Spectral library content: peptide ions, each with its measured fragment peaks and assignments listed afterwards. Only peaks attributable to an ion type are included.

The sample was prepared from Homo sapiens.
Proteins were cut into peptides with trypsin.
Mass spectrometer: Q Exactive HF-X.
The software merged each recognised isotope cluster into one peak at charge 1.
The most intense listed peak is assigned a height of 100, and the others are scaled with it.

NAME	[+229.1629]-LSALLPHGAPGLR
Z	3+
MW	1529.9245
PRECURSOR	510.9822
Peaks
110.071; 32 = immonium H | 155.082; 6 = PG internal | 158.092; 5 = y1-NH3 | 175.119; 23 = y1 | 195.088; 6 = HG internal |
207.124; 13 = PH-CO internal | 230.170; 23 = tag ion | 235.119; 24 = PH internal | 266.125; 6 = HGA internal | 268.166; 5 = PGL internal |
271.174; 2 = y2-NH3 | 292.140; 5 = PHG internal | 315.259; 4 = a1 | 343.254; 12 = b1 | 363.178; 5 = PHGA internal |
425.251; 25 = y4-NH3 | 430.287; 20 = b2 | 442.277; 23 = y4 | 473.329; 16 = a3 | 481.305; 2 = b7++ |
483.314; 6 = b3-H2O | 501.324; 91 = b3 | 513.315; 9 = y5 | 570.336; 70 = y6 | 586.413; 17 = a4 |
614.408; 100 = b4 | 690.368; 2 = y7-NH3 | 699.497; 5 = a5 | 707.395; 68 = y7 | 727.492; 38 = b5 |
787.424; 2 = y8-NH3 | 804.448; 39 = y8 | 1018.626; 5 = b8 | 1089.662; 2 = b9
Confidence: 99%

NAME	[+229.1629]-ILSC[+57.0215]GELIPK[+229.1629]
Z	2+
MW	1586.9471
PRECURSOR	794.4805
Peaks
102.055; 3 = immonium E | 133.043; 3 = immonium C(cam) | 230.170; 96 = tag ion | 315.259; 20 = a1 | 343.254; 33 = b1 |
347.102; 4 = C[+57.0215]GE internal | 376.275; 26 = y1 | 428.342; 3 = a2 | 456.338; 17 = b2 | 473.328; 100 = y2 |
543.370; 7 = b3 | 586.412; 8 = y3 | 675.405; 2 = a4 | 703.397; 3 = b4 | 861.469; 3 = a6 |
889.465; 13 = b6 | 1002.550; 32 = b7 | 1132.622; 4 = y8 | 1245.707; 3 = y9
Confidence: 99%